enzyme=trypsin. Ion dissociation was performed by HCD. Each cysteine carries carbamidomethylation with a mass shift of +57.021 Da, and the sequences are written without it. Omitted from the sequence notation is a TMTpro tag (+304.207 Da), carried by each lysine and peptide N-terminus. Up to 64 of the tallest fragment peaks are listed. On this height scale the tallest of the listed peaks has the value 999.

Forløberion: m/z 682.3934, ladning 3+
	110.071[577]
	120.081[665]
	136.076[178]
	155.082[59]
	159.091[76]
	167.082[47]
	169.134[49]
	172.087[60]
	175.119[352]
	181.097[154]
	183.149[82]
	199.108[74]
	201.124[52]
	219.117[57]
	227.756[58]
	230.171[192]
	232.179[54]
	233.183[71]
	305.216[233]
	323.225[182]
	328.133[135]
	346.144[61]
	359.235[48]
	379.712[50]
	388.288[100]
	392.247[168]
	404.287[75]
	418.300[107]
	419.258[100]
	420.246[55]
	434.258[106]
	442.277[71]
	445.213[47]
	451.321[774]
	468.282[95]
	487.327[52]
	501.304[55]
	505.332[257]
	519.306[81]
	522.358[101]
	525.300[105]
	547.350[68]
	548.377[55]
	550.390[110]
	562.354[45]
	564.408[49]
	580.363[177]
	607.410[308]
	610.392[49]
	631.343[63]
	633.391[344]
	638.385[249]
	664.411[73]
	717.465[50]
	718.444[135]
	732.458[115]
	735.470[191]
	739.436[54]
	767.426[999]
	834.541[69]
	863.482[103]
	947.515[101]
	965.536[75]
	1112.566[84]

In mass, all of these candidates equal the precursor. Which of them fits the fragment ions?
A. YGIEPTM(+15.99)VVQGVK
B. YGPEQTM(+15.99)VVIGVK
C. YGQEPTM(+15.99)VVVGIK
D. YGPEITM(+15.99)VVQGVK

A; YGIEPTM(+15.99)VVQGVK.

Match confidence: 99%
Ion assignments:
ion	m/z
immonium Y	136.076
cleaved tag	305.216
PTM(+15.99)-H2O internal	328.133
PTM(+15.99) internal	346.144
PTM(+15.99)V internal	445.213
y_1	451.321
b_1	468.282
b_2	525.300
y_2	550.390
y_3	607.410
a_3	610.392
b_3	638.385
y_4-H2O	717.465
y_4-NH3	718.444
y_4	735.470
a_4	739.436
b_4	767.426
y_5	834.541
b_6-H2O	947.515
b_6	965.536
b_7	1112.566